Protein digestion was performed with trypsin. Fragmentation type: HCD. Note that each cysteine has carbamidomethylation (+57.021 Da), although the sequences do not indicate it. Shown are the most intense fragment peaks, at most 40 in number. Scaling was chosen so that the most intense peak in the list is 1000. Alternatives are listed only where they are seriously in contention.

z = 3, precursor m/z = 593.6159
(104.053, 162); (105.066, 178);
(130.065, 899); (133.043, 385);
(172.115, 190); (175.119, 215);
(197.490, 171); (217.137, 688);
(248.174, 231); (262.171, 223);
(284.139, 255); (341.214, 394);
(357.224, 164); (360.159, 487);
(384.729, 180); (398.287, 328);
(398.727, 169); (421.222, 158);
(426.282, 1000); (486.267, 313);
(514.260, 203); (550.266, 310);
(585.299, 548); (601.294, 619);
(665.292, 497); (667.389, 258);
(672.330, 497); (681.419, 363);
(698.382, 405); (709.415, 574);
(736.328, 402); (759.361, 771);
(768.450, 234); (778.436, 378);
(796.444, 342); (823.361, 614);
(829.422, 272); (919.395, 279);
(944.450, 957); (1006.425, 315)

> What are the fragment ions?
175.119 (y_1), 421.222 (y_3), 550.266 (y_4), 665.292 (y_5), 736.328 (y_6), 823.361 (y_7), 426.282 (b_4), 262.171 (b_5++), 709.415 (b_6), 796.444 (b_7), 398.727 (b_7++), 357.224 (y_3-CH4SO), 486.267 (y_4-CH4SO), 601.294 (y_5-CH4SO), 672.330 (y_6-CH4SO), 360.159 (y_6-NH3++), 759.361 (y_7-CH4SO), 919.395 (y_8-CH4SO), 1006.425 (y_9-CH4SO), 778.436 (b_7-H2O), 398.287 (a_4), 681.419 (a_6), 768.450 (a_7), 104.053 (immonium M), 133.043 (immonium C(cam))

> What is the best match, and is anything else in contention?
* VRGLPWSCSADEVM[+15.9949]R: confident

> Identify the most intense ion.
The ion b_4 gives the peak at m/z 426.282; it corresponds to the first 4 residues (VRGL), charge 1+.

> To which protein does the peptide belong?
Heterogeneous nuclear ribonucleoprotein H2 (HNRNPH2, P55795), residues 15 to 29.